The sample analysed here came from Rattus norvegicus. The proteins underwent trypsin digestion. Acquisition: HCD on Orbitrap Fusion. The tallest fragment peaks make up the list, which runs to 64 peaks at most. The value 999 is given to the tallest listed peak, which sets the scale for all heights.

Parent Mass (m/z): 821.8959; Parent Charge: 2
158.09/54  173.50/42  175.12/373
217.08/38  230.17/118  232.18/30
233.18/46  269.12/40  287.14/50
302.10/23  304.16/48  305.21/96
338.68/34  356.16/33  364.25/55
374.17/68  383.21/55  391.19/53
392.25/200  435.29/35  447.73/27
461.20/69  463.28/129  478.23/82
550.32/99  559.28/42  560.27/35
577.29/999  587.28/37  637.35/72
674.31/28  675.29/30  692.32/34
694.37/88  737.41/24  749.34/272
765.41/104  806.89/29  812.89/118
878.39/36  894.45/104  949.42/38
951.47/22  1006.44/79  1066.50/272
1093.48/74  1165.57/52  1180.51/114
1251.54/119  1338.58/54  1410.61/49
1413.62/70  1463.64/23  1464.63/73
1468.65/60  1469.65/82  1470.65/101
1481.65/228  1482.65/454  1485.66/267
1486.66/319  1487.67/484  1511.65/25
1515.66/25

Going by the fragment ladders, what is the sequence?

The precursor m/z of 821.8959 at charge 2+ translates to a neutral mass of 1641.777 Da.

The y series goes from the C-terminus, and its starting value is water plus a proton (19.018):
y1 175.12: +156.10 = R
y2 304.16: +129.04 = E
y3 391.19: +87.03 = S
y4 478.23: +87.04 = S
y5 577.29: +99.06 = V
y6 692.32: +115.03 = D
y7 749.34: +57.02 = G
y8 878.39: +129.05 = E
y9 949.42: +71.03 = A
y10 1006.44: +57.02 = G
y11 1093.48: +87.04 = S
y12 1180.51: +87.03 = S
y13 1251.54: +71.03 = A
Gap from the last y ion to MH+: 391.24 = S with the terminal +304.21

b series read N-terminus first; origin at a proton (1.007):
b1 392.25: +391.24 = S with the terminal +304.21
b2 463.28: +71.03 = A
b3 550.32: +87.04 = S
b4 637.35: +87.03 = S
b5 694.37: +57.02 = G
b6 765.41: +71.04 = A
b7 894.45: +129.04 = E
b8 951.47: +57.02 = G
b9 1066.50: +115.03 = D
b10 1165.57: +99.07 = V

Matched peptide: [TMTpro]-SASSGAEGDVSSER. Calculated mass: 1641.777 Da.

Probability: 99%
Labelled peaks: 158.09 [y(1)-NH3], 175.12 [y(1)], 217.08 [internal SE], 287.14 [y(2)-NH3], 302.10 [internal EGD], 304.16 [y(2)], 305.21 [cleaved tag], 364.25 [a(1)], 374.17 [y(3)-NH3], 391.19 [y(3)], 392.25 [b(1)], 435.29 [a(2)], 461.20 [y(4)-NH3], 463.28 [b(2)], 478.23 [y(4)], 550.32 [b(3)], 559.28 [y(5)-H2O], 560.27 [y(5)-NH3], 577.29 [y(5)], 637.35 [b(4)], 674.31 [y(6)-H2O], 675.29 [y(6)-NH3], 692.32 [y(6)], 694.37 [b(5)], 737.41 [a(6)], 749.34 [y(7)], 765.41 [b(6)], 812.89 [prec-H2O++], 878.39 [y(8)], 894.45 [b(7)], 949.42 [y(9)], 951.47 [b(8)], 1006.44 [y(10)], 1066.50 [b(9)], 1093.48 [y(11)], 1165.57 [b(10)], 1180.51 [y(12)], 1251.54 [y(13)]